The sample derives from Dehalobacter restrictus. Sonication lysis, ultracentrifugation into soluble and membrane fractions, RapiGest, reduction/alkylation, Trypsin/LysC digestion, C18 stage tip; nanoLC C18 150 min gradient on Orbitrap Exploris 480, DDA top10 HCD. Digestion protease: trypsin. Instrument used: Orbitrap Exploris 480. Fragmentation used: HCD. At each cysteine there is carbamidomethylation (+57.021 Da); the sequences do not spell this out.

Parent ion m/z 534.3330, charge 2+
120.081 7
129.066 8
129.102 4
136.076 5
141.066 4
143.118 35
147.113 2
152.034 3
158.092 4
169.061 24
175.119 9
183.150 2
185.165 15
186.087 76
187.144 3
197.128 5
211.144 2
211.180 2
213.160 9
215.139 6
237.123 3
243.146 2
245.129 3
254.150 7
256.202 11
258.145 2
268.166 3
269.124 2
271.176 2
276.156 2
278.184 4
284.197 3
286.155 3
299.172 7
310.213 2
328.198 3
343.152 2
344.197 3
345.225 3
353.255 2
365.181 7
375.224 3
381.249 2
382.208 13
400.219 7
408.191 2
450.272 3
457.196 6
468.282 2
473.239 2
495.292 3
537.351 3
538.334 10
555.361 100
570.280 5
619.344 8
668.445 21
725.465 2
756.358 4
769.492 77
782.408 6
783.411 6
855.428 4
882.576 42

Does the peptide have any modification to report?
No.

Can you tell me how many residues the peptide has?
The peptide is 10 residues long.

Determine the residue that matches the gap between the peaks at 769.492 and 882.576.
A difference of 113.084 is observed; it matches leucine or isoleucine (L/I), residue mass 113.084.

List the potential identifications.
GQITIPIGIR
Confidence: 99%

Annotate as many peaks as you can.
- 158.092: a2
- 169.061: b2-NH3
- 175.119: y1
- 183.150: internal IP-CO
- 186.087: b2
- 187.144: internal IT-CO
- 197.128: internal IT-H2O
- 211.144: internal IP
- 215.139: internal IT
- 268.166: internal PIG
- 271.176: a3
- 278.184: y5^2
- 284.197: internal IGI
- 299.172: b3
- 328.198: y3-NH3
- 345.225: y3
- 381.249: internal IPIG
- 382.208: b4-H2O
- 400.219: b4
- 495.292: b5-H2O
- 538.334: y5-NH3
- 555.361: y5
- 668.445: y6
- 769.492: y7
- 882.576: y8

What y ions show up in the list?
y1, y3, y5, y6, y7 and y8.